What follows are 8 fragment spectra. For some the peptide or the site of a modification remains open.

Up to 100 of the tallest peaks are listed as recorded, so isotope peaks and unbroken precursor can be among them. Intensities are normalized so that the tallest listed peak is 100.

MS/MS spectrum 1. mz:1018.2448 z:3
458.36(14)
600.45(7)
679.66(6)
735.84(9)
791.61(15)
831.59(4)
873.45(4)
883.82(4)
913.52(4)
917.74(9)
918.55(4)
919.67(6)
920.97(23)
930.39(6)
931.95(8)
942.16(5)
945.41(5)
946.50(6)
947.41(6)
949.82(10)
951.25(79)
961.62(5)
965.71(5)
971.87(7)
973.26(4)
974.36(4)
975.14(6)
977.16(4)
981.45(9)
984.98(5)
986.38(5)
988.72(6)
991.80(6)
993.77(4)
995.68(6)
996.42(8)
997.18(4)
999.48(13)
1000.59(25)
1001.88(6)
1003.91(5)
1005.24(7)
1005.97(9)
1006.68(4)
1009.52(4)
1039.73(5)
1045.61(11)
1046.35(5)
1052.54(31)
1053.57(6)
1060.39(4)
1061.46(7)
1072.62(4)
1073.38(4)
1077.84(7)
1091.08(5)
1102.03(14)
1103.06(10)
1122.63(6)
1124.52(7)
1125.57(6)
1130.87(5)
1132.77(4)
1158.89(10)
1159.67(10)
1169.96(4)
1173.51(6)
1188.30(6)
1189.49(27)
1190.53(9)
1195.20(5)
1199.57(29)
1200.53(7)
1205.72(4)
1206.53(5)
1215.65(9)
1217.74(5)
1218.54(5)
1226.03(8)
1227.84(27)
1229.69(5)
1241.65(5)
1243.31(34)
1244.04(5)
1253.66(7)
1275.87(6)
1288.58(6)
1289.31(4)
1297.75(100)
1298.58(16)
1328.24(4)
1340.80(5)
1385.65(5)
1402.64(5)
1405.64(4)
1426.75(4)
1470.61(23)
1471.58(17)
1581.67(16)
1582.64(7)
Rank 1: QPLPPAALAAMQPALPVSVFPQQQIPITK as its M+1 isotope (90%)
Assigned peaks: 1297.75 -> b25^2 | 1052.54 -> y9 | 1199.57 -> y10 | 1189.49 -> b12 | 1000.59 -> b20^2 | 1470.61 -> b15 | 1471.58 -> b15 iso1 | 1581.67 -> y14 | 791.61 -> y14^2 | 458.36 -> y4 | 1215.65 -> y23-H2O^2 | 735.84 -> b15^2 | 1190.53 -> b12 iso1 | 931.95 -> y17^2 | 996.42 -> y18^2 | 1200.53 -> y10 iso1 | 1582.64 -> y14 iso1 | 930.39 -> b10 | 1053.57 -> y9 iso1 | 1385.65 -> y12

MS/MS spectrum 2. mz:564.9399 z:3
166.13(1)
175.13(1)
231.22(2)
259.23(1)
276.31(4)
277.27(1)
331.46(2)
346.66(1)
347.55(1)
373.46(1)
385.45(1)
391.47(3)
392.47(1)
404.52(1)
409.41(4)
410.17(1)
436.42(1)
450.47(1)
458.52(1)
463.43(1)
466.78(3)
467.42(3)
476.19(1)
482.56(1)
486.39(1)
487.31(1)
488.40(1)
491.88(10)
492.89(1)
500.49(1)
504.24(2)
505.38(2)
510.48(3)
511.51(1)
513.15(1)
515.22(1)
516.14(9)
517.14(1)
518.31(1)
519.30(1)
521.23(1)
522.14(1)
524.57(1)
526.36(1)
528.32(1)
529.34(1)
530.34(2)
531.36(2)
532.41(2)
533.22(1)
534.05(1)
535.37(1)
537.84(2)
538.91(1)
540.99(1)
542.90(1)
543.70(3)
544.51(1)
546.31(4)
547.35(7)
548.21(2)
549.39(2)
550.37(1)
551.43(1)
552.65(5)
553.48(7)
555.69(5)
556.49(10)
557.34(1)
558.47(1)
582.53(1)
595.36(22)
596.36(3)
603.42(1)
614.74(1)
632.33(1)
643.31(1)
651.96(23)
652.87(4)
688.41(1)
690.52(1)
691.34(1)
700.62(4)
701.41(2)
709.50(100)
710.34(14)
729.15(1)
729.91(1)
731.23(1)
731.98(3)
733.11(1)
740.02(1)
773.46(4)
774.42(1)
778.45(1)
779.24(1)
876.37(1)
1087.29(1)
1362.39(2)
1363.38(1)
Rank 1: FKDIGAENNEEN[Deamidated]RR (40%); or FKDIGAEN[Deamidated]NEENRR (35%); or FKDIGAENN[Deamidated]EENRR (20%)
The site of the modification is ambiguous.
Assigned peaks, taking the likeliest candidate: 709.50 -> y12^2 | 651.96 -> y11^2 | 595.36 -> y10^2 | 516.14 -> y13^3 | 276.31 -> b2 | 773.46 -> y13^2 | 466.78 -> y7^2 | 504.24 -> b4

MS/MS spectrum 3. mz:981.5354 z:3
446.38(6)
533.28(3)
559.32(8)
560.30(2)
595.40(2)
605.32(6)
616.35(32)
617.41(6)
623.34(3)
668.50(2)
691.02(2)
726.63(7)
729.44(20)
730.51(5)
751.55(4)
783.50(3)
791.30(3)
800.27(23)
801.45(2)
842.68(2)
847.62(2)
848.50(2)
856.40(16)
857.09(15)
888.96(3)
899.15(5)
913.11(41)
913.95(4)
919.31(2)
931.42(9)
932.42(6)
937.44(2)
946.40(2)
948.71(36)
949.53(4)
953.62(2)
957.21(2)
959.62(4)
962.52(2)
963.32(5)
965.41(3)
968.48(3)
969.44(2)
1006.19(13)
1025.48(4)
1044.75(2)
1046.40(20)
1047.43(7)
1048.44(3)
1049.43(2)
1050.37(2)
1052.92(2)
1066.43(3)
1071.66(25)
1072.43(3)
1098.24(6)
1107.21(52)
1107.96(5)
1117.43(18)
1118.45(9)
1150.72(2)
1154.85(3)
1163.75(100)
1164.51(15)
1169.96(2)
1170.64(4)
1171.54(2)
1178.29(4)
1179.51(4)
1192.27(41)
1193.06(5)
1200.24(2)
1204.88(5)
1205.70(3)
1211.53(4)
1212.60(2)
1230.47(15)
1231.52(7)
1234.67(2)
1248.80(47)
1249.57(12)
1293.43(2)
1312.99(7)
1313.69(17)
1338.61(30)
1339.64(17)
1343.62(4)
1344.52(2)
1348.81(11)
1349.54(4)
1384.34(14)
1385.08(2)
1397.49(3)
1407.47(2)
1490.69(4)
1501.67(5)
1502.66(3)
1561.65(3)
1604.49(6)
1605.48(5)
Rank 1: KTFGVPIAMHQAVAFILADMAIGIEAAR as its M+1 isotope (99%)
Assigned peaks: 1163.75 -> b22^2 | 1107.21 -> b21^2 | 1248.80 -> b24^2 | 1192.27 -> b23^2 | 913.11 -> b17^2 | 948.71 -> b18^2 | 616.35 -> y6 | 1071.66 -> b20^2 | 800.27 -> y8 | 729.44 -> y7 | 1046.40 -> y10 | 1117.43 -> y11 | 1313.69 -> b25^2 | 856.40 -> b16^2 | 1230.47 -> y12 | 1384.34 -> b27^2 | 1006.19 -> b19^2 | 1348.81 -> b26^2 | 1118.45 -> y11 iso1 | 931.42 -> y9 | 1231.52 -> y12 iso1 | 1047.43 -> y10 iso1 | 617.41 -> y6 iso1 | 932.42 -> y9 iso1 | 730.51 -> y7 iso1 | 1343.62 -> y13 | 1490.69 -> y14 | 533.28 -> b5 | 1561.65 -> y15 | 1344.52 -> y13 iso1 | 801.45 -> y8 iso1

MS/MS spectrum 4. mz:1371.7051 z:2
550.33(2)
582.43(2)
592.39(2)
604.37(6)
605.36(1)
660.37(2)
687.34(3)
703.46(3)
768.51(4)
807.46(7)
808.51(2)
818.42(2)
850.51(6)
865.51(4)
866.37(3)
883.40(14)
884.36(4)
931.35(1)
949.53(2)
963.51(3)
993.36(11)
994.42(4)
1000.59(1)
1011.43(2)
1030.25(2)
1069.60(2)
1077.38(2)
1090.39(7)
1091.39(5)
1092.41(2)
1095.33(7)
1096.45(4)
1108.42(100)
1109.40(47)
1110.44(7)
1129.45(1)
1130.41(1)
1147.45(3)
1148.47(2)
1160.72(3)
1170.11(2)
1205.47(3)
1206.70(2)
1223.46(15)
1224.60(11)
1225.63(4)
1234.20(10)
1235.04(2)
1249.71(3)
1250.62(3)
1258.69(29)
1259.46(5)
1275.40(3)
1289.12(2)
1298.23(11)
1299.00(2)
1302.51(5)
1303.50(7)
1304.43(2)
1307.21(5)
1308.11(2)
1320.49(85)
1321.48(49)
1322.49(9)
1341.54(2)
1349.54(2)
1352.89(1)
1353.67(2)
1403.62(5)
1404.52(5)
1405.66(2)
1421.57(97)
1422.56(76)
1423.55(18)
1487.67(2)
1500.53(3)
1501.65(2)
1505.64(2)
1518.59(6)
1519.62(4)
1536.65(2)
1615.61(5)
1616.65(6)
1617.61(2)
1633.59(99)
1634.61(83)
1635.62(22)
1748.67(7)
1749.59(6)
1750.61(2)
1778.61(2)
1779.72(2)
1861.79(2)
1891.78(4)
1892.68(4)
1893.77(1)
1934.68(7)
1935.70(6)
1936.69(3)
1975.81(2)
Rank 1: PKPVKQEGEDPDPTPYLFVSLEQK as its M+1 isotope (99%)
Assigned peaks: 1108.42 -> b10 | 1633.59 -> y14 | 1421.57 -> y12 | 1320.49 -> b12 | 1634.61 -> y14 iso1 | 1422.56 -> y12 iso1 | 1321.48 -> b12 iso1 | 1109.40 -> b10 iso1 | 1258.69 -> y22^2 | 1223.46 -> y10 | 1224.60 -> y10 iso1 | 993.36 -> b9 | 1298.23 -> b23^2 | 1234.20 -> b22^2 | 1090.39 -> b10-H2O | 1934.68 -> y17 | 1748.67 -> y15 | 1303.50 -> b12-NH3 | 1616.65 -> y14-NH3 | 1935.70 -> y17 iso1 | 1749.59 -> y15 iso1 | 1302.51 -> b12-H2O | 1403.62 -> y12-H2O | 1892.68 -> b17 iso1 | 1891.78 -> b17 | 994.42 -> b9 iso1 | 1500.53 -> b14-H2O | 963.51 -> y8 | 660.37 -> b6-H2O | 1778.61 -> b16 | 1779.72 -> b16 iso1 | 1617.61 -> y14-NH3 iso1 | 1536.65 -> y13 | 1304.43 -> b12-NH3 iso1

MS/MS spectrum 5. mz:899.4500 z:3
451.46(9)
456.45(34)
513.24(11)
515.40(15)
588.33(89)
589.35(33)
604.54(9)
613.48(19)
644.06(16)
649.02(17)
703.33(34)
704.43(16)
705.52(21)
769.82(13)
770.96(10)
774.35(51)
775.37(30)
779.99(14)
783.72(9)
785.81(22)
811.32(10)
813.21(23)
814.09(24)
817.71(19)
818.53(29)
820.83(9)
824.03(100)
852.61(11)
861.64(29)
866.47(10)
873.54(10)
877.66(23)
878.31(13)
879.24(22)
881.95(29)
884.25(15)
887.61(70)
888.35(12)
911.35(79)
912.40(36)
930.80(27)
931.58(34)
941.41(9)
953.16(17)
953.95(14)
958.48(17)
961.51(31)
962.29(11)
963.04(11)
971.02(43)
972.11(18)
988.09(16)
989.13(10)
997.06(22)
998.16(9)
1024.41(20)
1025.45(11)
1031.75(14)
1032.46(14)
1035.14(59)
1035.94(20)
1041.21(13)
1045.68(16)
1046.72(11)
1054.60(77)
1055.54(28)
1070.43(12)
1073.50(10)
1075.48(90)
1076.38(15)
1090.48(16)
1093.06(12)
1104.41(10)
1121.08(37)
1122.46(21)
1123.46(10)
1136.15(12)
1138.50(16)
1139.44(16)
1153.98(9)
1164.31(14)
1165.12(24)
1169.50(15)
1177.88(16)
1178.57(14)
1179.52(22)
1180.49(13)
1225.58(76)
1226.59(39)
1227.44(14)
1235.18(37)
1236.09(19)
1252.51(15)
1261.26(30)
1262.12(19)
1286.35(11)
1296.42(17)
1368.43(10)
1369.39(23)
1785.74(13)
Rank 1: LLNNGDKWESEIASNIHADHLYR as its M+1 isotope (99%)
Assigned peaks: 824.03 -> y21^3 | 588.33 -> y4 | 911.35 -> y7 | 1054.60 -> b19^2 | 1225.58 -> y10 | 1035.14 -> y17^2 | 774.35 -> y6 | 971.02 -> y16^2 | 1226.59 -> y10 iso1 | 1235.18 -> y21^2 | 1121.08 -> y19^2 | 912.40 -> y7 iso1 | 703.33 -> y5 | 456.45 -> y7^2 | 589.35 -> y4 iso1 | 961.51 -> b17^2 | 775.37 -> y6 iso1 | 1261.26 -> b22^2 | 1179.52 -> b21^2 | 997.06 -> b18^2 | 705.52 -> y12^2 | 1024.41 -> y8 | 613.48 -> y10^2 | 649.02 -> y11^2 | 644.06 -> b11^2 | 988.09 -> b18-H2O^2 | 1138.50 -> y9 | 704.43 -> y5 iso1 | 769.82 -> y13^2 | 1070.43 -> b9 | 1025.45 -> y8 iso1 | 941.41 -> b8

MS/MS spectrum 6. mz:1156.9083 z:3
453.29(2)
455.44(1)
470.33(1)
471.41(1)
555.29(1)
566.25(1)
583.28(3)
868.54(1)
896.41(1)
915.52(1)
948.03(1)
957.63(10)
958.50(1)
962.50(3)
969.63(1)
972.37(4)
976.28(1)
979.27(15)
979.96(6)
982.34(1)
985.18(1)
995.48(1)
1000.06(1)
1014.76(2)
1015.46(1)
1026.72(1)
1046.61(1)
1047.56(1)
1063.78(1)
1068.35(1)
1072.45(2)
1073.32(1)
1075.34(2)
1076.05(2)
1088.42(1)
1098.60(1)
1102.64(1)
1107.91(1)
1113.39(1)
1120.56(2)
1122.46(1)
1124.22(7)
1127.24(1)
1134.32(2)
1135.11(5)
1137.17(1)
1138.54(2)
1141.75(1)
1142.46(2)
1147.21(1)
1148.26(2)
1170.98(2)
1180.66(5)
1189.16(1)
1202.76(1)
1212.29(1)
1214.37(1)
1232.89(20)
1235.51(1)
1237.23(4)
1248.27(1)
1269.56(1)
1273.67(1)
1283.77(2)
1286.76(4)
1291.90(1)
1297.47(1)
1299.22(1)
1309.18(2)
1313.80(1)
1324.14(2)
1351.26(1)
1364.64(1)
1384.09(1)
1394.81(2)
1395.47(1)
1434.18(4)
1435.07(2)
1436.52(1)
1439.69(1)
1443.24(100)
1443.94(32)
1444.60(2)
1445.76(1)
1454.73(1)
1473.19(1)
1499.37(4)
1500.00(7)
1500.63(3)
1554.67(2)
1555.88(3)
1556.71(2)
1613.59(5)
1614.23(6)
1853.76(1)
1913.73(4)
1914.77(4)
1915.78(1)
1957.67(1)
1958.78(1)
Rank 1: LQDLLPSEVLSEDDPSLQRPDAEEIAETTEK as its M+1 isotope (99%)
Assigned peaks: 1443.24 -> y26^2 | 957.63 -> y17^2 | 1500.00 -> y27^2 | 1614.23 -> y29^2 | 1180.66 -> y21^2 | 1913.73 -> y17 | 1286.76 -> y23^2 | 1237.23 -> y22^2 | 1434.18 -> y26-H2O^2 | 1914.77 -> y17 iso1 | 583.28 -> b5 | 962.50 -> y26^3 | 1072.45 -> y19^2 | 1554.67 -> b14

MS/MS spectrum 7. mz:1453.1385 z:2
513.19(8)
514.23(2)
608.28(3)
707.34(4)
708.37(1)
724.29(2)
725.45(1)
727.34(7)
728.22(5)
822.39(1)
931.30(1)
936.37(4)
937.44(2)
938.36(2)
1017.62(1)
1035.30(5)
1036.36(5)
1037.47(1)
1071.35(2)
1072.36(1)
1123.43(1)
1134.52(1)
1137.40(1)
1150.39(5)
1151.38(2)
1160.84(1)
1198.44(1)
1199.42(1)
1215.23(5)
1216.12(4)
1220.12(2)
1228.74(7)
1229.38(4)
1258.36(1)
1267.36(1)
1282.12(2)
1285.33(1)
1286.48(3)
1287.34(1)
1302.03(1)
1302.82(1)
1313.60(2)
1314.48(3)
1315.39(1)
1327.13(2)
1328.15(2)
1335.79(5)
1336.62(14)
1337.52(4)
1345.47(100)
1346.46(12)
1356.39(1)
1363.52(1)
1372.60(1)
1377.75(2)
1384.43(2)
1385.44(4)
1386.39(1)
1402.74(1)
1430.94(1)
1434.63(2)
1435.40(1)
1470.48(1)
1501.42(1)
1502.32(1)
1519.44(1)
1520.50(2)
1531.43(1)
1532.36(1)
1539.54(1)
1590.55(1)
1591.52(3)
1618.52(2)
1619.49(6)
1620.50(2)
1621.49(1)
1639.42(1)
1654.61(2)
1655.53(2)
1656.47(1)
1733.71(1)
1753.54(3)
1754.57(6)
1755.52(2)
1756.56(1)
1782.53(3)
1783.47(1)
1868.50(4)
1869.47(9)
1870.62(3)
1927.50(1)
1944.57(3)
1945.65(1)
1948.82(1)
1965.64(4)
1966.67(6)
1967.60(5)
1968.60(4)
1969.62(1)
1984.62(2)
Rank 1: VDPYHDPNPSYSFAYDVN[Deamidated]DVTTGDSK as its M+1 isotope (50%); or VDPYHDPNPSYSFAYDVNDVTTGDSK as its M+2 isotope (30%); or VDPYHDPN[Deamidated]PSYSFAYDVNDVTTGDSK as its M+1 isotope (10%)
The 1 Da shift has two readings: isotope or deamidation.
Assigned peaks, taking the likeliest candidate: 1345.47 -> y24^2 | 1336.62 -> y24-H2O^2 | 1869.47 -> y17 | 727.34 -> b6 | 1619.49 -> y15 | 1966.67 -> y18 | 1035.30 -> b9 | 1868.50 -> b16 | 1385.44 -> y13 | 707.34 -> y7 | 1314.48 -> y12 | 1753.54 -> b15 | 1782.53 -> y16 | 1870.62 -> y17 iso1 | 608.28 -> y6 | 1620.50 -> y15 iso1 | 1783.47 -> y16 iso1 | 1315.39 -> y12 iso1 | 1386.39 -> y13 iso1 | 708.37 -> y7 iso1

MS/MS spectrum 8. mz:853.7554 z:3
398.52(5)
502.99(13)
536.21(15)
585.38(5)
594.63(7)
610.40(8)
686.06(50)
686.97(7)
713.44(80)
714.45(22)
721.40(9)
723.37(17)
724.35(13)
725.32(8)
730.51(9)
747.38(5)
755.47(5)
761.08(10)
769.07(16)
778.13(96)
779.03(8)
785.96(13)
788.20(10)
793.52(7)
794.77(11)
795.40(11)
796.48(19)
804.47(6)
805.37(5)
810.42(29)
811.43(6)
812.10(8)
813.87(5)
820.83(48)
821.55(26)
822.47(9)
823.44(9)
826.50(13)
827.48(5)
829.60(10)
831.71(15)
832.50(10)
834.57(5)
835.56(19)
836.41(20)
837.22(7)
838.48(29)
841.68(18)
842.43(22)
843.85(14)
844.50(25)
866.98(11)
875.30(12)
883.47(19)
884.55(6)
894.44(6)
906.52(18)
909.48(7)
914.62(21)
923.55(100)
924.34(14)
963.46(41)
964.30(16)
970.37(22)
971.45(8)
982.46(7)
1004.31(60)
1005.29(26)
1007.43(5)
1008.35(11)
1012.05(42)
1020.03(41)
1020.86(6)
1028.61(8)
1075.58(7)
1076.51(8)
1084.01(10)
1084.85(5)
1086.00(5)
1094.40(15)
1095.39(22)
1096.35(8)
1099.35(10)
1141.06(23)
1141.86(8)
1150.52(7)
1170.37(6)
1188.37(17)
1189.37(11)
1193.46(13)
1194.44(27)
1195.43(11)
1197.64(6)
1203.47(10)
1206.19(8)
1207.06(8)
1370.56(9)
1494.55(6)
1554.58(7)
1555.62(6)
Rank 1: AAHGAQPGGGAEPSPSSESGLPLDQLK as its M+1 isotope (99%)
Assigned peaks: 923.55 -> b21^2 | 778.13 -> y15^2 | 713.44 -> y6 | 1004.31 -> b12 | 686.06 -> y13^2 | 1012.05 -> y21^2 | 963.46 -> y20^2 | 838.48 -> b19^2 | 1005.29 -> b12 iso1 | 1141.06 -> b25-H2O^2 | 714.45 -> y6 iso1 | 842.43 -> y16^2 | 970.37 -> y9 | 883.47 -> y8 | 906.52 -> y18^2 | 1188.37 -> b14 | 536.21 -> b6 | 785.96 -> b18-H2O^2 | 502.99 -> b12^2 or y4 | 826.50 -> y7 | 875.30 -> b11 | 866.98 -> b20^2 | 794.77 -> b18^2 | 1189.37 -> b14 iso1 | 1099.35 -> y10 | 730.51 -> b17^2 | 1370.56 -> y13 | 971.45 -> y9 iso1 | 1028.61 -> b23^2 | 1554.58 -> y15 | 594.63 -> b14^2 | 884.55 -> y8 iso1 | 1555.62 -> y15 iso1 | 1170.37 -> b14-H2O | 1197.64 -> b26-H2O^2 | 804.47 -> b10 | 827.48 -> y7 iso1 | 747.38 -> b9

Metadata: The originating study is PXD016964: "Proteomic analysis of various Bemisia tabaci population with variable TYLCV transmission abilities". The sample was obtained from Bemisia tabaci. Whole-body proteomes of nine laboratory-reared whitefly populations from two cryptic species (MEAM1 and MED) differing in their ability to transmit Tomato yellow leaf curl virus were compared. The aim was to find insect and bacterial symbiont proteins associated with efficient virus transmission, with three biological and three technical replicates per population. Conditions of this sample: material: whole adult insects; medium: cotton seedlings. The protease here was trypsin. Tandem mass spectra were obtained on LTQ Orbitrap Velos. Low-resolution MS/MS; allow 0.5 m/z on fragment masses.